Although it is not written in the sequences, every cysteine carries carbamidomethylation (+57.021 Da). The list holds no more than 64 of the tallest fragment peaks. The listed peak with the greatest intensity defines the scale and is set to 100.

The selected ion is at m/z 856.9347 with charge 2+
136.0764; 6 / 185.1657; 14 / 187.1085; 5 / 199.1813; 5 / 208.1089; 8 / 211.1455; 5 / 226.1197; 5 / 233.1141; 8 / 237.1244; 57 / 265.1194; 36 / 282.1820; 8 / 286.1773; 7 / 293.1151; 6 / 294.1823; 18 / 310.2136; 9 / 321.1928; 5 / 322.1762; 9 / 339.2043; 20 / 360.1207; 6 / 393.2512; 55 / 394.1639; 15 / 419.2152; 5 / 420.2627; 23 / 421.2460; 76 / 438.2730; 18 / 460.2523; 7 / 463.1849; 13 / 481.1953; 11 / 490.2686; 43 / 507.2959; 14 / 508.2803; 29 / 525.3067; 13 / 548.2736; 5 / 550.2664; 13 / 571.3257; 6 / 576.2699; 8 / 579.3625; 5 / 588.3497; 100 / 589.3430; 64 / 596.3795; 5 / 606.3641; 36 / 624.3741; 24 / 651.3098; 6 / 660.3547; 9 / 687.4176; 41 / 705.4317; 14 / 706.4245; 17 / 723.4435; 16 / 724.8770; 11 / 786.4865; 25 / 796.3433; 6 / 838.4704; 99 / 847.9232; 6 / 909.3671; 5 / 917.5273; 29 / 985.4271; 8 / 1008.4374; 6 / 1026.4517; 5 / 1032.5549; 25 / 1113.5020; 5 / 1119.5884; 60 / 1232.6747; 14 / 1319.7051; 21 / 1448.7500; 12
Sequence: TYESLSDMVVPRSTK 99%
Modified residues: none
Molecular formula: C73H121N19O26S
Calculated mass: 1711.8451 Da
Precursor mass error: +5.7 ppm
Explained intensity: 42%
Protein match: V-type proton ATPase subunit C 2 (ATP6V1C2, Q8NEY4)
Observed mass: 1711.855 Da
Stretches of unproven order: T1-Y2, P11-K15
Annotated peaks: {"Y immonium": 136.0764, "a2": 237.1244, "b2": 265.1194, "int(YE)": 293.1151, "b3": 394.1639, "b4-H2O": 463.1849, "b4": 481.1953, "y5-NH3": 571.3257, "b5-H2O": 576.2699, "y5": 588.3497, "y12++": 660.3547, "y6": 687.4176, "y13++": 724.8770, "y7": 786.4865, "b7": 796.3433, "parent-H2O++": 847.9232, "b8-H2O": 909.3671, "y8": 917.5273, "b9-H2O": 1008.4374, "b9": 1026.4517, "y9": 1032.5549, "y10": 1119.5884, "y11": 1232.6747, "y12": 1319.7051, "y13": 1448.7500}

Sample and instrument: The material is from Homo sapiens. Protease used: trypsin. For these spectra the fragmentation method was HCD.